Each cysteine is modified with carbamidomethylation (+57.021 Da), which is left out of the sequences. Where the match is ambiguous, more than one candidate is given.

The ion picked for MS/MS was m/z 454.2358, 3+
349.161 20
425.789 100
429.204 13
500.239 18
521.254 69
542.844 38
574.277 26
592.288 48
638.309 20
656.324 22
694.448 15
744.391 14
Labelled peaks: y2 +CR[+14.0157] at 349.161 | y4 +TA at 521.254 | y5 +A at 592.288 | b5 at 500.239 | b7 +VG at 656.324 | y5-H2O at 574.277 | y7-H2O at 744.391 | b7-H2O at 638.309
What it could be:
  APTTEVGLATACR[+14.0157], probability 40%
Measured neutral mass: 1359.686 Da

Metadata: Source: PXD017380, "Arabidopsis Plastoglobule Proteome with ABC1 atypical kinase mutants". The sample analysed here came from Arabidopsis thaliana. Experimental condition: strain: Col-0; time: 2.5 weeks growth; medium: soil, 16 hour photoperiod. Enzyme: trypsin. Spectra were acquired on Q Exactive.